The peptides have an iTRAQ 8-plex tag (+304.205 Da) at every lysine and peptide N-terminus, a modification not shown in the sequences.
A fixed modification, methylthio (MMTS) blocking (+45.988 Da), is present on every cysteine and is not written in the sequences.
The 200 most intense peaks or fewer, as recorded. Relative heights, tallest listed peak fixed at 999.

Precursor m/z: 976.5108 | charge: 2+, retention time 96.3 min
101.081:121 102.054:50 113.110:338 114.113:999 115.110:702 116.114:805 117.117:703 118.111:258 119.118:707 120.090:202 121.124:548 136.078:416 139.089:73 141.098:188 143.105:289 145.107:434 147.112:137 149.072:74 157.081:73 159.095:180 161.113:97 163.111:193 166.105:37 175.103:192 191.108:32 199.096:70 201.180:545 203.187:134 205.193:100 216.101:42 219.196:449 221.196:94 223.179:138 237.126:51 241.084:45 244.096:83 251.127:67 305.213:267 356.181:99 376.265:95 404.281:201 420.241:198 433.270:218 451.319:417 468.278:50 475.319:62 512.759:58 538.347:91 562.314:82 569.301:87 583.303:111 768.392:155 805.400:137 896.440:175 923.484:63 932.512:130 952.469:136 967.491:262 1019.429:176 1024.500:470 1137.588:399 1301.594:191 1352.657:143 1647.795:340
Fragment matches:
mz,ion
451.319,y1 +K
538.347,y2 +S
433.270,b1 +Q
562.314,b2 +E
805.400,b4 +EN
952.469,b5 +F
1301.594,b8 +FSD
102.054,imm E
305.213,tag ion
113.110,reporter ion
114.113,reporter ion
115.110,reporter ion
116.114,reporter ion
117.117,reporter ion
118.111,reporter ion
119.118,reporter ion
Candidate sequences:
1. QEENFFSDLSK (0.99)
Elemental formula: C73[13C]14H134N20[15N]2O28
Theoretical neutral mass: 1951.0148 Da
Mass error: -4.0 ppm
Order taken from the database: E3-N4, F6-D8

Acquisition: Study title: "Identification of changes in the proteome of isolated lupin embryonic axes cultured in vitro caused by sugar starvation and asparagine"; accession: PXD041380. The study's record names Lupinus albus and Lupinus mutabilis. Recorded for this sample: material: embryonic axes; time: 96 h in vitro culture; medium: Heller medium. The proteins had been digested by trypsin. Acquisition was done on Q Exactive.